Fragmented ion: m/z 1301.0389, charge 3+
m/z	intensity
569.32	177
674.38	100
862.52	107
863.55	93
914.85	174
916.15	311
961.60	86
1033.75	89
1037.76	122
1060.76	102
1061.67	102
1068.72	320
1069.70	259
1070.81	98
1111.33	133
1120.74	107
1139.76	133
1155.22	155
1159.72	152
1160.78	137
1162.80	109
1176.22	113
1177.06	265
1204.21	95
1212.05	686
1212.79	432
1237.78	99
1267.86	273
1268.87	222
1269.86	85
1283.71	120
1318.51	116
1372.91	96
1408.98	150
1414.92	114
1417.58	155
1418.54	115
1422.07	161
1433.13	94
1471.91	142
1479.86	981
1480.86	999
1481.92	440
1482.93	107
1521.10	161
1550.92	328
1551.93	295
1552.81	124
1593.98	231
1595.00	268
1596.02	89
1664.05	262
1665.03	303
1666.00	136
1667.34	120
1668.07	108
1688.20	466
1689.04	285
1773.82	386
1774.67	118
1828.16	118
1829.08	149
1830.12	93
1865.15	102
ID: KLDPDGHVVVVTFWPHPLTVLAPDQAPALLC[+57.0215]PLER (0.90)
Error: +4.8 ppm
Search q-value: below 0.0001
Observed mass: 3900.095 Da
Order not shown by the fragments: K1-D5, G6-V8, T12-W14, P15-H16, P17-V20, P23-D24, P27-L30, C31-R35
Peak identities: 1480.86 y13 M+1; 1479.86 y13; 1212.05 b22++; 1550.92 y14; 1068.72 y9; 1665.03 y15 M+1; 1551.93 y14 M+1; 1267.86 y11; 1595.00 b14 M+1; 1664.05 y15; 1069.70 y9 M+1; 1593.98 b14; 1268.87 y11 M+1; 569.32 b5; 1417.58 b26++; 1159.72 b11; 1829.08 b16 M+1; 1160.78 b11 M+1; 1139.76 y10; 1037.76 y19++; 1667.34 y30++; 1828.16 b16; 1176.22 b21++; 862.52 b8; 1060.76 b10; 674.38 y5; 1372.91 b25-H2O++; 961.60 b9

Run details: Sample species: Cutibacterium granulosum DSM 20700. Proteolytic enzyme: trypsin. Note that the data were acquired on Orbitrap Fusion Lumos with CID fragmentation. Fragment tolerance: 0.5 m/z.